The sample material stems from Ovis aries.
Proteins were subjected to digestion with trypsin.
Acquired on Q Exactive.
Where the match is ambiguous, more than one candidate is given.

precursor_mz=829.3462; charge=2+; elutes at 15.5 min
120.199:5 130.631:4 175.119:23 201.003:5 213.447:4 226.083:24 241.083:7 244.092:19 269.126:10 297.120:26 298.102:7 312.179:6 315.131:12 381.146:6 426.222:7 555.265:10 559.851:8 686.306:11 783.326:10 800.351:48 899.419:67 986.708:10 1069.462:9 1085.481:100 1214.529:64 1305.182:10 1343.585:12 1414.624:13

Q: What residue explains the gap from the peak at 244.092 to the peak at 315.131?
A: Gap 71.039: alanine (A), residue mass 71.037.

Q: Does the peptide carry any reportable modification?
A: No, there is none to report.

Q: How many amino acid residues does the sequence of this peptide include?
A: 14 residues long.

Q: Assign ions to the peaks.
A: y_9 (1085.481), y_7 (899.419), y_10 (1214.529), y_6 (800.351), b_3-H2O (297.120), b_2-H2O (226.083), y_1 (175.119), b_2 (244.092), b_3 (315.131), y_5 (686.306), y_6-NH3 (783.326), y_4 (555.265), y_3 (426.222), b_3-NH3 (298.102), y_2 (312.179)

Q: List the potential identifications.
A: ENAEEGEVNMENHR, 0.99

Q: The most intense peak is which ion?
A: That's y_9 at m/z 1085.481, in other words the last 9 residues (GEVNMENHR), charge 1+.

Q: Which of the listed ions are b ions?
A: b2 and b3.

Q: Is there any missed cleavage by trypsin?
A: Zero.

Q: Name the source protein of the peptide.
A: Uncharacterized protein (CD99, A0AC11E3S2), residues 211 to 224; number of other genes with the same peptide: 1.